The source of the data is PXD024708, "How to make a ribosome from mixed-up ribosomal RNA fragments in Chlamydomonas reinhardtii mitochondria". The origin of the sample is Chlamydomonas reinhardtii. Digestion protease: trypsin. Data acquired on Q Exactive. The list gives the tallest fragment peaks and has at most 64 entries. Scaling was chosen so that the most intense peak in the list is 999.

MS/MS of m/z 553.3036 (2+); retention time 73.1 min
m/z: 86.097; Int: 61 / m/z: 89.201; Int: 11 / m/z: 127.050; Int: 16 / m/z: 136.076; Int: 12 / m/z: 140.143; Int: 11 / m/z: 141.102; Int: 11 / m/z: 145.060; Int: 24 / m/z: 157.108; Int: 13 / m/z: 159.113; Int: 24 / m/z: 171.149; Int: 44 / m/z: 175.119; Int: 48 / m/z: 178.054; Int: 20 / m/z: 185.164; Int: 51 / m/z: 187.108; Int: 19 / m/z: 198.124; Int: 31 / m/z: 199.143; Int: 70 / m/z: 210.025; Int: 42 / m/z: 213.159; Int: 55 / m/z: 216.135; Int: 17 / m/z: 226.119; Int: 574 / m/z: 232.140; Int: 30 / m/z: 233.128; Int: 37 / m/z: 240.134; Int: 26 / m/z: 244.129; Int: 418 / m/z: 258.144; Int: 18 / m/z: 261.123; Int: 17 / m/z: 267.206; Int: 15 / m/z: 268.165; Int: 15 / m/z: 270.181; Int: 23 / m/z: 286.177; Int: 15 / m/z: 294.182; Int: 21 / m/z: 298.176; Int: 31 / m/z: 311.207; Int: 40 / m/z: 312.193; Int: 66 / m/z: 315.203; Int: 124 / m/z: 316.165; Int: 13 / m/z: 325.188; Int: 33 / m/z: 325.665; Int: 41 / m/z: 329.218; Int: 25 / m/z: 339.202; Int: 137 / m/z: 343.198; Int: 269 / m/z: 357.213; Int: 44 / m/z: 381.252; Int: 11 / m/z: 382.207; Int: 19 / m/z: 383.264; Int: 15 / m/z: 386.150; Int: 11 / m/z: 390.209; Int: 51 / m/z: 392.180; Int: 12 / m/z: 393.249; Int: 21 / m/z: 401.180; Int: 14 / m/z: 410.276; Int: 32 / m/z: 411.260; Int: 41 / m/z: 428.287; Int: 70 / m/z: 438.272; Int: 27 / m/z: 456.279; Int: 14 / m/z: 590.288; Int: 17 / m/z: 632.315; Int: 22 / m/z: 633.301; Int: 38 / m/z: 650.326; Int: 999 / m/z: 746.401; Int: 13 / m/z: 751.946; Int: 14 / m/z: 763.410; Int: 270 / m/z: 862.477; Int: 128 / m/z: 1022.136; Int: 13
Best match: GSVVLPYGTGR (very high, 99%)
Modified residues: none; Formula: C49H80N14O15; Theoretical neutral mass: 1104.5928 Da; Precursor mass error: -0.1 ppm; Bonds covered: 7 of 10; Residues whose order the peaks leave open: G1-S2, P6-Y7, G8-T9
Explained peaks:
m/z: 86.097; Int: 61 imm L/I / m/z: 89.201; Int: 11 unassigned / m/z: 127.050; Int: 16 b2-H2O / m/z: 136.076; Int: 12 imm Y / m/z: 140.143; Int: 11 unassigned / m/z: 141.102; Int: 11 unassigned / m/z: 145.060; Int: 24 b2 / m/z: 157.108; Int: 13 y1-H2O / m/z: 159.113; Int: 24 internal-SV-CO / m/z: 171.149; Int: 44 internal-VV-CO / m/z: 175.119; Int: 48 y1 / m/z: 178.054; Int: 20 unassigned / m/z: 185.164; Int: 51 internal-VL-CO / m/z: 187.108; Int: 19 internal-SV / m/z: 198.124; Int: 31 unassigned / m/z: 199.143; Int: 70 internal-VV / m/z: 210.025; Int: 42 unassigned / m/z: 213.159; Int: 55 internal-VL / m/z: 216.135; Int: 17 a3 / m/z: 226.119; Int: 574 b3-H2O / m/z: 232.140; Int: 30 y2 / m/z: 233.128; Int: 37 internal-PY-CO / m/z: 240.134; Int: 26 unassigned / m/z: 244.129; Int: 418 b3 / m/z: 258.144; Int: 18 unassigned / m/z: 261.123; Int: 17 internal-PY / m/z: 267.206; Int: 15 unassigned / m/z: 268.165; Int: 15 internal-SVV-H2O / m/z: 270.181; Int: 23 unassigned / m/z: 286.177; Int: 15 internal-SVV / m/z: 294.182; Int: 21 unassigned / m/z: 298.176; Int: 31 unassigned / m/z: 311.207; Int: 40 unassigned / m/z: 312.193; Int: 66 unassigned / m/z: 315.203; Int: 124 a4 / m/z: 316.165; Int: 13 y3-NH3 / m/z: 325.188; Int: 33 b4-H2O / m/z: 325.665; Int: 41 y6 2+ / m/z: 329.218; Int: 25 unassigned / m/z: 339.202; Int: 137 unassigned / m/z: 343.198; Int: 269 b4 / m/z: 357.213; Int: 44 unassigned / m/z: 381.252; Int: 11 unassigned / m/z: 382.207; Int: 19 y7 2+ / m/z: 383.264; Int: 15 unassigned / m/z: 386.150; Int: 11 unassigned / m/z: 390.209; Int: 51 y4 / m/z: 392.180; Int: 12 unassigned / m/z: 393.249; Int: 21 unassigned / m/z: 401.180; Int: 14 unassigned / m/z: 410.276; Int: 32 unassigned / m/z: 411.260; Int: 41 unassigned / m/z: 428.287; Int: 70 a5 / m/z: 438.272; Int: 27 b5-H2O / m/z: 456.279; Int: 14 b5 / m/z: 590.288; Int: 17 unassigned / m/z: 632.315; Int: 22 y6-H2O / m/z: 633.301; Int: 38 y6-NH3 / m/z: 650.326; Int: 999 y6 / m/z: 746.401; Int: 13 unassigned / m/z: 751.946; Int: 14 unassigned / m/z: 763.410; Int: 270 y7 / m/z: 862.477; Int: 128 y8 / m/z: 1022.136; Int: 13 unassigned